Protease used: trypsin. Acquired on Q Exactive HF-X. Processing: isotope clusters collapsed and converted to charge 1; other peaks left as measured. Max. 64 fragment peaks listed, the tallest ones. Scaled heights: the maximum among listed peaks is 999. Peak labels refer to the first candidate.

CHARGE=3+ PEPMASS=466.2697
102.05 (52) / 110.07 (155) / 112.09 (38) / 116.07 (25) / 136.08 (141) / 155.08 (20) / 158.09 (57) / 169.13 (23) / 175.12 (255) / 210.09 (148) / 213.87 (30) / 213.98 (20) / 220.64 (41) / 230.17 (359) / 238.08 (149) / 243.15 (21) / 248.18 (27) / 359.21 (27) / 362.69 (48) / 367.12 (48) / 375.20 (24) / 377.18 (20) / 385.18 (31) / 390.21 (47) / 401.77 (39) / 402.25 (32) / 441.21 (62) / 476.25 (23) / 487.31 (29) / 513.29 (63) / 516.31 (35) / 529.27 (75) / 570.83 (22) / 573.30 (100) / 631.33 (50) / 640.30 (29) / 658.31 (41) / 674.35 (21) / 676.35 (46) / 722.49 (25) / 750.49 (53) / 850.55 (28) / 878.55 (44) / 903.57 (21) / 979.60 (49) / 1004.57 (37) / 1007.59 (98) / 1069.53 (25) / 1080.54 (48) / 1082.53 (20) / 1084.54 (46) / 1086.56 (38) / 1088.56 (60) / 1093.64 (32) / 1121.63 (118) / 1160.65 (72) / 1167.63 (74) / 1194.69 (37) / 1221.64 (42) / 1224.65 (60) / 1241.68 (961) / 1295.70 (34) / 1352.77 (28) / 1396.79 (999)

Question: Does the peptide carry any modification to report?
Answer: Yes. Modification(s): a TMT 6/10/11-plex tag on the N-terminus and a TMT 6/10/11-plex tag on K2.

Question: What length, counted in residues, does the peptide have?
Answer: The peptide is 7 residues long.

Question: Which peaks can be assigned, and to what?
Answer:
y1: 175.12
y3: 390.21
y6: 1004.57
b2: 750.49
b3: 878.55
b4: 1007.59
b5: 1121.63
y1-NH3: 158.09
a2: 722.49
a3: 850.55
a4: 979.60
a5: 1093.64
prec: 1396.79
immonium E: 102.05
immonium R-NH3: 112.09
immonium Y: 136.08
tag ion: 230.17

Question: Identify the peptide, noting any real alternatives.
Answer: [TMT6plex]-YK[TMT6plex]QENTR
Probability correct: 98%
Alternative assignments: n/a

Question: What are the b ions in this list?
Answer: b2, b3, b4 and b5.

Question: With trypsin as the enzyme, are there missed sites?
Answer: Missed cleavage count: 1; located after K2.

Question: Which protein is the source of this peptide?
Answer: Rab3 GTPase-activating protein non-catalytic subunit (RAB3GAP2, Q9H2M9), residues 689 to 695.

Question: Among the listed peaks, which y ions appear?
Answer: y1, y3 and y6.